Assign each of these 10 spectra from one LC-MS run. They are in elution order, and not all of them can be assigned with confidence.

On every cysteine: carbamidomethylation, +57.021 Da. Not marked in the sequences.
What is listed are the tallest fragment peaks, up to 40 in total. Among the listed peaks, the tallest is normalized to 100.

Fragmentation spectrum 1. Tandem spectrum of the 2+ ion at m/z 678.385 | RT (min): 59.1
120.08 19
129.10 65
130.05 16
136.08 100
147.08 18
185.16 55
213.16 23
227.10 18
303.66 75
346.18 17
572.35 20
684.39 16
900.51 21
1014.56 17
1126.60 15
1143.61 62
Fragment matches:
- 346.18: y3 +NGR
- 572.35: y5 +II
- 900.51: y8 +SLQ
- 1014.56: y9 +N
- 1143.61: y10 +E
- 213.16: b2 +LV
- 1126.60: y10-NH3
- 185.16: a2
Proposed peptides: {"LVENSLQIINGR": 0.90}
Share of listed intensity explained: 41%
From protein: cysteine-S-conjugate beta-lyase (IGS65_000395, A0AAX1K2K0)
Species: Streptococcus mutans
Observed mass: 1354.755 Da
Residues the ladder does not order: L1-V2, S5-Q7, N10-R12

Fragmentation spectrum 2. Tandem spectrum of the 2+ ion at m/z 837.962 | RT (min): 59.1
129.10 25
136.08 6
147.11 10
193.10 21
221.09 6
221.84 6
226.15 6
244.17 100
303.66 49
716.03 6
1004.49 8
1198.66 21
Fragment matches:
- 147.11: y1 +K
- 244.17: y2 +P
- 1198.66: y11
- 221.09: b2 +GY
- 1004.49: b9
- 129.10: y1-H2O
- 226.15: y2-H2O
- 193.10: a2
- 136.08: Imm-Y
Proposed peptides: {"GYQKGDEILINSIPK": 0.90}
Share of listed intensity explained: 77%
From protein: UPF0210 protein SMU_73 (SMU_73, Q8DWH7)
Species: Streptococcus mutans
Observed mass: 1673.909 Da
Residues the ladder does not order: G1-Y2, Q3-K4, G5-L9, I10-I13

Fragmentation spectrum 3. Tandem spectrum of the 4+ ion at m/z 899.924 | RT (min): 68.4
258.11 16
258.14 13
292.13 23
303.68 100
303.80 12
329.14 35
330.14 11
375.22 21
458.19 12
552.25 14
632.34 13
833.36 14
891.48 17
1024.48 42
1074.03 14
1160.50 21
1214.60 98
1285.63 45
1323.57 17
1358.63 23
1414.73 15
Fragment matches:
- 375.22: y3 +VEK
- 632.34: y5 +AW
- 1214.60: y10
- 1285.63: y11 +A
- 329.14: b3 +AEQ
- 458.19: b4 +E
- 1160.50: b10
- 1323.57: b11 +Y
- 833.36: b14++ +QVD
- 258.14: y2-H2O
- 258.11: int EQ
- 292.13: int YQ
- 552.25: int PYYQ
Proposed peptides: {"AEQEAEKNPYYQVDASDSSAKAPDIQEAWVEK": 0.90}
Share of listed intensity explained: 59%
From protein: ABC transporter permease (IGS65_003815, A0AAX1K4F8)
Species: Streptococcus mutans
Observed mass: 3595.667 Da
Residues the ladder does not order: A1-Q3, A5-Y10, Q12-D14, A15-K21, P23-E27, A28-W29, V30-K32

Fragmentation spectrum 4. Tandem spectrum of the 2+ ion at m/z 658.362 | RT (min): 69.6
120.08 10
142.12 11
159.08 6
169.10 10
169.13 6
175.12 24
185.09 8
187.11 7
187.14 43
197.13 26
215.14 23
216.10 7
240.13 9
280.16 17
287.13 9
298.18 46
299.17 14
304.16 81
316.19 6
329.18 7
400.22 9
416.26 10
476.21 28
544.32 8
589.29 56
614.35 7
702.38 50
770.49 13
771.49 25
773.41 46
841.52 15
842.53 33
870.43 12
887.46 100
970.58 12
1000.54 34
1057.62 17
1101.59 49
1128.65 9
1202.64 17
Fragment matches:
- 175.12: y1 +R
- 304.16: y2 +E
- 476.21: y4 +GD
- 589.29: y5 +I
- 702.38: y6 +I
- 773.41: y7 +A
- 887.46: y8 +N
- 1000.54: y9 +L
- 1101.59: y10 +T
- 1202.64: y11 +T
- 215.14: b2 +IT
- 316.19: b3 +T
- 614.35: b6 +LNA
- 287.13: y2-NH3
- 870.43: y8-NH3
- 197.13: b2-H2O
- 298.18: b3-H2O
- 187.14: a2
- 299.17: int LNA
- 329.18: int TLN
- 400.22: int TLNA
Proposed peptides: {"ITTLNAIIGDER": 0.99}
Share of listed intensity explained: 75%
From protein: DNA topoisomerase 4 subunit A (parC, A0AAX1K3Q6)
Species: Streptococcus mutans
Observed mass: 1314.709 Da
Residues the ladder does not order: G9-D10

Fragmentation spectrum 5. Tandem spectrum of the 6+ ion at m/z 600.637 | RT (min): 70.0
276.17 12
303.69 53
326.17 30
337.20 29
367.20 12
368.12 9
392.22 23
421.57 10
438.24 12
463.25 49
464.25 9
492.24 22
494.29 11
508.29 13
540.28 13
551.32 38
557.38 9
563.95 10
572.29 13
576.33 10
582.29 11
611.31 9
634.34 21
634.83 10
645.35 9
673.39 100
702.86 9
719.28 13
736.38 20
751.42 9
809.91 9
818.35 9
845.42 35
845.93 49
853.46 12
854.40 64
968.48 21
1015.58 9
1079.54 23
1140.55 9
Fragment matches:
- 392.22: y4
- 463.25: y5 +A
- 576.33: y6 +I
- 673.39: y7 +P
- 337.20: y7++
- 1015.58: y10 +DVK
- 508.29: y10++
- 634.34: y12++ +HD
- 736.38: y14++ +GF
- 809.91: y15++ +F
- 854.40: b7
- 1079.54: b9 +PK
- 540.28: b9++
- 645.35: b11++ +PI
- 702.86: b12++ +D
- 845.42: b15++ +IGD
- 563.95: b15+++
- 326.17: int VEP
- 551.32: int PKPID
- 611.31: int PIDIGD
- 845.93: b15++ isotope
Proposed peptides: {"PENERVEPKPIDIGDYQFGFHDDVKPIASTGK": 0.90}
Share of listed intensity explained: 68%
From protein: Fe-S cluster assembly protein SufB (sufB, A0AAX1K1K6)
Species: Streptococcus mutans
Observed mass: 3597.778 Da
Residues the ladder does not order: P1-E7, P8-K9, P10-I11, I13-D15, Y16-Q17, G19-F20, H21-D22, D23-K25, S29-K32

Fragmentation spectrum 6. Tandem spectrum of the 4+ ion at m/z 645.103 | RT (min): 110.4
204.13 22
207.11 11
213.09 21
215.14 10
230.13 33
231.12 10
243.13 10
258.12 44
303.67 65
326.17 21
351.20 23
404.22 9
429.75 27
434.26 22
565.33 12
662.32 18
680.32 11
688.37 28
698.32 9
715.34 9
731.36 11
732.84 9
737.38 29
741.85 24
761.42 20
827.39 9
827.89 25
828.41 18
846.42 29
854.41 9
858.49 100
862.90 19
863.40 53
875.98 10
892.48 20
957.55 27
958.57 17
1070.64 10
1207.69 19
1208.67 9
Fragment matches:
- 434.26: y4
- 858.49: y8
- 429.75: y8++
- 957.55: y9 +V
- 1070.64: y10 +I
- 1207.69: y11 +H
- 258.12: b2 +WA
- 715.34: b6
- 698.32: b6-NH3
- 230.13: a2
Proposed peptides: {"WAIETNILEDGKHIVPDIVSSIK": 0.90}
Share of listed intensity explained: 34%
Observed mass: 2576.383 Da
Residues the ladder does not order: W1-A2, I3-N6, I7-K12, P16-V19, S20-K23

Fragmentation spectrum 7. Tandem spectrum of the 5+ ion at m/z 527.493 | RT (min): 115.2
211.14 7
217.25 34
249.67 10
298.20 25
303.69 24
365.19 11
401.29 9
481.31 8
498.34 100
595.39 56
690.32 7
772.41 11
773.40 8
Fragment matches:
- 401.29: y3 +LIR
- 498.34: y4 +P
- 249.67: y4++
- 595.39: y5 +P
- 298.20: y5++
- 365.19: b3 +INH
- 772.41: b7-H2O
- 211.14: int PI
Proposed peptides: {"INHPIQSIFWIMKDDSLPPLIR": 0.60}
Observed mass: 2632.429 Da

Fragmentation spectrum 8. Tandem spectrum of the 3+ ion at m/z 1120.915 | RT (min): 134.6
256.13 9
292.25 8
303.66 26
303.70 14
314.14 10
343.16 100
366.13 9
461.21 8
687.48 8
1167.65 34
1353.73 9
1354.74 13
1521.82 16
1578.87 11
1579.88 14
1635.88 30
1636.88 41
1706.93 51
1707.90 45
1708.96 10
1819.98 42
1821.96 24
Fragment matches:
- 687.48: y6
- 1167.65: y10
- 1521.82: y14
- 1578.87: y15 +G
- 1635.88: y16 +G
- 1706.93: y17 +A
- 1819.98: y18 +I
- 343.16: b3 +DIN
- 256.13: int PAS
- 314.14: int QNA
- 366.13: int SDY
- 461.21: int FQNA
- 1579.88: y15 isotope
- 1636.88: y16 isotope
Proposed peptides: {"DINLSDYFFQNAIIAGGPASVTTYDKSVLLK": 0.90}
Share of listed intensity explained: 72%
From protein: Zinc-dependent alcohol dehydrogenase family protein (IGS65_009140, A0AAX1K303)
Species: Streptococcus mutans
Observed mass: 3359.723 Da
Residues the ladder does not order: D1-N3, L4-I13, P18-V21, T22-D25, K26-K31

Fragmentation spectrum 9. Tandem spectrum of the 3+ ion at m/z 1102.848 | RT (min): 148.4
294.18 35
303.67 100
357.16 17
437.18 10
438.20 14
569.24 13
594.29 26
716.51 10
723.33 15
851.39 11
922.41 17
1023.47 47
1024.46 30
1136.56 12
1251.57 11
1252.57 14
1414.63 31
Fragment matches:
- 294.18: y2 +FK
- 594.29: y5 +GQD
- 723.33: y6 +E
- 851.39: y7 +Q
- 1023.47: y9 +TA
- 1136.56: y10 +L
- 357.16: int PQM
- 438.20: int PDPQ
- 569.24: int PDPQM
Proposed peptides: {"VFGYSYYFIAPDPQMIYDLTAQEGQDFK": 0.90}
Share of listed intensity explained: 46%
Observed mass: 3305.522 Da
Residues the ladder does not order: V1-D18, T20-A21, G24-D26, F27-K28

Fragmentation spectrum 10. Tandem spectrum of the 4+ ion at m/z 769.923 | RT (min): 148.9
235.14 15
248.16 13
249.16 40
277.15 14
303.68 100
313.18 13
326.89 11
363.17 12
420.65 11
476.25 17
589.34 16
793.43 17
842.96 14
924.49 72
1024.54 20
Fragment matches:
- 248.16: y2 +TK
- 793.43: y14++
- 842.96: y15++ +V
- 924.49: y16++ +Y
- 1024.54: y18++ +TV
- 277.15: b2 +IY
- 476.25: b4 +QA
- 589.34: b5 +I
- 249.16: a2
- 313.18: int QAI
- 363.17: int YQA
Proposed peptides: {"IYQAILGAAQTVYVLDDALRQDLAQVTK": 0.90}
Share of listed intensity explained: 64%
From protein: ATP-cone domain-containing protein (IGS65_003270, A0AAX1K463)
Species: Streptococcus mutans
Observed mass: 3075.663 Da
Residues the ladder does not order: I1-Y2, Q3-A4, L6-Q10, T11-V12, L15-V26, T27-K28

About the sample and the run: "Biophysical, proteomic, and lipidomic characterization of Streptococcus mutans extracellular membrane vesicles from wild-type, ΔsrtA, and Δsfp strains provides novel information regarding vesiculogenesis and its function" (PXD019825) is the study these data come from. Taxon: Streptococcus mutans serotype C. Experimental condition: material: cytoplasmic membrane; medium: Terleckyj defined medium; genotype: wild type. Digest: trypsin. Measured on Q Exactive HF.